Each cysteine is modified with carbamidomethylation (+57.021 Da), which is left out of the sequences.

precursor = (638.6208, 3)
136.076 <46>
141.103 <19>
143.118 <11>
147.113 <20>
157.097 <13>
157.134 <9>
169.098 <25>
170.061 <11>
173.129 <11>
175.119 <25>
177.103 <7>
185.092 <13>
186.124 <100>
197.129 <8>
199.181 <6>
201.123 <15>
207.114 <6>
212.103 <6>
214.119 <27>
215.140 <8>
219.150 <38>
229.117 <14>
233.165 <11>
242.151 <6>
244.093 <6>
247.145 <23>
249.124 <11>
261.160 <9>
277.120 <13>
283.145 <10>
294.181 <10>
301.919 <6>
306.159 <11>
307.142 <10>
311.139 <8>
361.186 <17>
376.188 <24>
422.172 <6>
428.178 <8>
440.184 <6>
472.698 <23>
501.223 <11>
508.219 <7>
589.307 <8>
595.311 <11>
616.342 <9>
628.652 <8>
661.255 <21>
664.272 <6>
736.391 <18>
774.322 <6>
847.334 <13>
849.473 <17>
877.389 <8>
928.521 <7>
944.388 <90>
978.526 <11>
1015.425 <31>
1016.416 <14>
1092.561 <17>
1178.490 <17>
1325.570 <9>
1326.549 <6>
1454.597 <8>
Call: NVFVEFYAPWCGHCK
Estimated confidence: high
Alternative assignments: none found
Modified residues: only the fixed ones
Chemical formula: C89H120N22O22S2
Theoretical neutral mass: 1912.8389 Da
Precursor error: +0.9 ppm
Intensity explained: 65%
Bond coverage: 12 of 14
Source protein: Protein disulfide-isomerase (P4HB, P07237)
Residues the ladder does not order: N1-V2, G12-H13
Peaks accounted for:
Y immonium	136.076
AP-28 internal	141.103
y1	147.113
AP internal	169.098
a2	186.124
VE-28 internal	201.123
b2	214.119
VF-28 internal	219.150
VE internal	229.117
VF internal	247.145
EF-28 internal	249.124
EF internal	277.120
FY-28 internal	283.145
y2	307.142
FY internal	311.139
b3	361.186
FVE internal	376.188
EFY-18 internal	422.172
EFY internal	440.184
y7(2+)	472.698
y4	501.223
y8(2+)	508.219
y5	661.255
y6	847.334
y7	944.388
y8	1015.425
y9	1178.490
y10	1325.570
y11	1454.597

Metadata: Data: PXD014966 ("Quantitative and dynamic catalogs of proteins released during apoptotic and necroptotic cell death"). The sample was obtained from Homo sapiens. For digestion, trypsin was used. Fragmentation was done with HCD.